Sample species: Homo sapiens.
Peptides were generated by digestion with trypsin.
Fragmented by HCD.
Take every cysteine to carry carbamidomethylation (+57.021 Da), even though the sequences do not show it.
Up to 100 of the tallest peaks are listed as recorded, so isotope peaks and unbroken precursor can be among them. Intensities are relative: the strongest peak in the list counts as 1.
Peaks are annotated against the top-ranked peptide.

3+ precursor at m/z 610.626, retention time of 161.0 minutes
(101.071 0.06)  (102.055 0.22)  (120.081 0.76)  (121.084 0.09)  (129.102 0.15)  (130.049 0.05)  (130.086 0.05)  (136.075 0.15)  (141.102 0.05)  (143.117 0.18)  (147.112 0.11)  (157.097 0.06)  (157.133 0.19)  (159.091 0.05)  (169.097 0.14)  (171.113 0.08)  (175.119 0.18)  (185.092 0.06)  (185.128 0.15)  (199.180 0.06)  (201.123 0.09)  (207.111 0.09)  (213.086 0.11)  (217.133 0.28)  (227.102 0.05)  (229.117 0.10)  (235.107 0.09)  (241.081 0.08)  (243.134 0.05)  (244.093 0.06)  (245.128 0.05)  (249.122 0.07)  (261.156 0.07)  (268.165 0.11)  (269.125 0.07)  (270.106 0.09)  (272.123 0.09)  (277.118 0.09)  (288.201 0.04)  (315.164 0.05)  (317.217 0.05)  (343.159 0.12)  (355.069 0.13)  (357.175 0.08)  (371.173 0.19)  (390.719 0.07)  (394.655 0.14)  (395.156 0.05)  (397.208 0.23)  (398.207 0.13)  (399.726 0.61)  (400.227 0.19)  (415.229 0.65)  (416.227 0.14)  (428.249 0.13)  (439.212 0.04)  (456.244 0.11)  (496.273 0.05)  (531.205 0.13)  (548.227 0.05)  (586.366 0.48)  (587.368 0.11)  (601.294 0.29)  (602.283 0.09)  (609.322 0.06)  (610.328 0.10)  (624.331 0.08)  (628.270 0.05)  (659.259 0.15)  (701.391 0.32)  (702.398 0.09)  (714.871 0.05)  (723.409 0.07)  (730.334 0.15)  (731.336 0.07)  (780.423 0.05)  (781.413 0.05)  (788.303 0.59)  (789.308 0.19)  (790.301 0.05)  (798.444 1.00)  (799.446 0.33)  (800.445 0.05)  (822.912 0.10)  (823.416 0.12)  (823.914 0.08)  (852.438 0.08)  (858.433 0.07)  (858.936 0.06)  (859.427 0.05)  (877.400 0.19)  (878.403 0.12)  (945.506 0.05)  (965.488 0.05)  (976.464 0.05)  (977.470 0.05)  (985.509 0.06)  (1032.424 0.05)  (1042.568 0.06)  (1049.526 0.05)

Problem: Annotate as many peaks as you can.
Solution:
175.119 y1 +R
288.201 y2 +L
586.366 y5 +GLQ
701.391 y6 +D
798.444 y7 +P
399.726 y7²⁺
945.506 y8 +F
1042.568 y9 +P
371.173 b3 +CPL
531.205 b4 +C
659.259 b5 +Q
788.303 b6 +E
1032.424 b8 +PF
781.413 y7-NH3
390.719 y7-H2O²⁺
270.106 int. PDG
624.331 int. PDGLQL
628.270 int. PLCQE
101.071 imm. Q
102.055 imm. E
120.081 imm. F
121.084 imm. F M+1
400.227 y7²⁺ M+1
587.368 y5 M+1
702.398 y6 M+1
789.308 b6 M+1
799.446 y7 M+1
800.445 y7 M+2

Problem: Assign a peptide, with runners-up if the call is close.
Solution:
#1 CPLCQEPFPDGLQLR (high, 99%)